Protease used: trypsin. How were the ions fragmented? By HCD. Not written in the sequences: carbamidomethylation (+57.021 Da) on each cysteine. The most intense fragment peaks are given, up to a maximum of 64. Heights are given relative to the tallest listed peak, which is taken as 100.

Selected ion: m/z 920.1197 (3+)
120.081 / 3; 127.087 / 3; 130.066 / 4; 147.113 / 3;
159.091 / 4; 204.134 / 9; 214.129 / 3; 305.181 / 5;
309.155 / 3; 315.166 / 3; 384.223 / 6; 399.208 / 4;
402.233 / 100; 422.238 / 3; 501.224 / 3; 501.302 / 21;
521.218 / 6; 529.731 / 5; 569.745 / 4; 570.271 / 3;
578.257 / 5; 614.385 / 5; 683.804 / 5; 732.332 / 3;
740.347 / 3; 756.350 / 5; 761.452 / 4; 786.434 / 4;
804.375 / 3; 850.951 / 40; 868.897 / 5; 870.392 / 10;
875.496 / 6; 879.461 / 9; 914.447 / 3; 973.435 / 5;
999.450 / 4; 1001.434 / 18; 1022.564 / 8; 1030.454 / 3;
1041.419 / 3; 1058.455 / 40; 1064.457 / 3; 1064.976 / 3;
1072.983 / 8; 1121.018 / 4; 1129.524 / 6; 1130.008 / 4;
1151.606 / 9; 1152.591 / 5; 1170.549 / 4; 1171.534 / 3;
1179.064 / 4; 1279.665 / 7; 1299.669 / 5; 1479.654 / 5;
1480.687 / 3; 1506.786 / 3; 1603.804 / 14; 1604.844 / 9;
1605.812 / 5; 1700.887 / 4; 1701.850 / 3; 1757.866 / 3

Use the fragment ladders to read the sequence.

The precursor appears at m/z 920.1197 with charge 3+; its neutral mass is 2757.337 Da.

y series, reading in from the C-terminus, initial value water plus a proton (19.018):
y1 147.113: +128.095 = K
y2 204.134: +57.021 = G
y3 305.181: +101.047 = T
y4 402.233: +97.052 = P
y5 501.302: +99.069 = V
y6 614.385: +113.083 = L/I
y7 761.452: +147.067 = F
y8 875.496: +114.044 = N
y9 1022.564: +147.068 = F
y10 1151.606: +129.042 = E
y11 1279.665: +128.059 = Q
y 1506.786: +227.121 = possibly A + R, or L/I + N, or Q + V (order not shown)
y 1700.887: +194.101 = tentatively P + P
Delta mass, final y ion to intact peptide (MH+): 1057.46 = a stretch of undetermined residues

The b ladder begins at 1.007 (a proton) and is read from the N-terminus:
b2 214.129: +213.122 = possibly G + R, or N + V (order not shown)
b4 399.208: +185.079 = possibly A + N, or G + Q (order not shown)
b6 570.271: +171.063 = possibly G + N (order not shown)
b7 756.350: +186.079 = W
b8 870.392: +114.042 = N
b9 1001.434: +131.042 = M
b10 1058.455: +57.021 = G

Result: <gap 213.122><gap 185.079><gap 171.063>WNMG<gap 194.101><gap 227.121>QEFNFLVPTGK, incomplete where a mass is shown. Each L may be isoleucine.

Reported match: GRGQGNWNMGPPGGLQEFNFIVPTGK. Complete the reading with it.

213.122: GR, 213.123 by calculation
185.079: GQ, 185.080 by calculation
171.063: GN, 171.064 by calculation
194.101: PP, 194.106 by calculation
227.121: GGL, 227.127 by calculation
The whole peptide comes to 2757.345 Da, against 2757.337 measured.

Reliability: 99%
Peak labels: 402.23 = y4, 850.95 = y16^2, 1058.46 = b10, 501.30 = y5, 1001.43 = b9, 870.39 = b8, 204.13 = y2, 879.46 = y17^2, 1151.61 = y10, 1072.98 = b20^2, 1022.56 = y9, 1279.67 = y11, 384.22 = y4-18, 875.50 = y8, 521.22 = b10-17^2, 1129.52 = b21^2, 973.44 = a9, 683.80 = b14^2, 529.73 = b10^2, 868.90 = b17^2, 614.39 = y6, 305.18 = y3, 578.26 = b11^2, 756.35 = b7, 569.75 = b11-17^2, 399.21 = b4, 1179.06 = b22^2, 999.45 = b19^2, 761.45 = y7, 1170.55 = b22-17^2, 159.09 = imm(W), 1121.02 = b21-17^2, 1700.89 = y16, 804.38 = b16^2, 740.35 = b15^2, 1506.79 = y14, 1030.45 = a10, 501.22 = b9^2, 309.16 = int(GPPG), 570.27 = b6, 214.13 = b2, 422.24 = int(PPGGL), 120.08 = imm(F), 1041.42 = b10-17, 147.11 = y1, 914.45 = parent-17^3